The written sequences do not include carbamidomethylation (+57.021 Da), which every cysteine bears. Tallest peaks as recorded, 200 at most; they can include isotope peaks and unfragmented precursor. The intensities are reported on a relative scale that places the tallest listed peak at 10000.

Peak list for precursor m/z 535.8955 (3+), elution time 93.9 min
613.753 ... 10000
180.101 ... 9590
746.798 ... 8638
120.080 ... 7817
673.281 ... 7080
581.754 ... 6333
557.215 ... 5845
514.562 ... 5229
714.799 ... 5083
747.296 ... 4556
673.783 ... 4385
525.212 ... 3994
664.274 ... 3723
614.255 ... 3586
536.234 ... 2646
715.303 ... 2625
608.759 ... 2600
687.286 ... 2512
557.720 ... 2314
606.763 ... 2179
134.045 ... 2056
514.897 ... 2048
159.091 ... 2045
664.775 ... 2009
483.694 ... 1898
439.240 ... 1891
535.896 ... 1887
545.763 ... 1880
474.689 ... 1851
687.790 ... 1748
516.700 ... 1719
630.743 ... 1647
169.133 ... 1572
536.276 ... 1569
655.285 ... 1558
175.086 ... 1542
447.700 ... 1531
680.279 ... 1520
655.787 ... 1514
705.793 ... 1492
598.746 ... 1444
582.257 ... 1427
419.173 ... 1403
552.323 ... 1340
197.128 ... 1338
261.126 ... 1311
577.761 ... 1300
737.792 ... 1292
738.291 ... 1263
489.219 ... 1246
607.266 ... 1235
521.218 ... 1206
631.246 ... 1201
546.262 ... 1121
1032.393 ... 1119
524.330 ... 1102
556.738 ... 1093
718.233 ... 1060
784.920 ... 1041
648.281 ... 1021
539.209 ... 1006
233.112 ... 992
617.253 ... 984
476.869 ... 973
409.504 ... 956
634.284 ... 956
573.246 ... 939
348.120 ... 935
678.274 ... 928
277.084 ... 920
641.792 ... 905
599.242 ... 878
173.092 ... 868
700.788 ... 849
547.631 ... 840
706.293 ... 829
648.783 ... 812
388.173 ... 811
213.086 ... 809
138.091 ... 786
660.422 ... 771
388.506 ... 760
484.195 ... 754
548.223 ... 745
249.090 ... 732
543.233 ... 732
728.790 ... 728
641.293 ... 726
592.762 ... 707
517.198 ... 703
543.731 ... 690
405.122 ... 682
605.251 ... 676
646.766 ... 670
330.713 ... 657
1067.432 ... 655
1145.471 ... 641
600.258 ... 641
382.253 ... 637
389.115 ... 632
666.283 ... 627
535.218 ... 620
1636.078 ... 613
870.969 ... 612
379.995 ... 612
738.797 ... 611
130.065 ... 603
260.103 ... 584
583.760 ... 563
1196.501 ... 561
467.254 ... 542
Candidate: IM[+15.9949]EAISNIANDFVD and a calcium ion in place of two protons (+37.947 Da), position not fixed by the fragments
Match confidence: 40%
Ions assigned: 134.045 y1 | 233.112 y2 | 718.233 y6 | 1032.393 y9 | 1145.471 y10 | 261.126 b2 | 197.128 b2-CH4SO | 514.562 parent-CH4SO 3+ | 535.896 parent 3+ | 120.080 imm. F | 514.897 parent-CH4SO 3+ isotope | 536.234 parent 3+ isotope

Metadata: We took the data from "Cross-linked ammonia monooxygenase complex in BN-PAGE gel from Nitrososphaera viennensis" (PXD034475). This one is from Nitrososphaera viennensis EN76. Sample details: strain: EN76; material: membrane protein complex (ammonia monooxygenase band); treatment: DSSO cross-linking; medium: freshwater medium with ammonium chloride and pyruvate, continuous culture; extract: DDM membrane extract, BN-PAGE band 7. Digested with trypsin. Instrument = Q Exactive HF; fragmentation = HCD.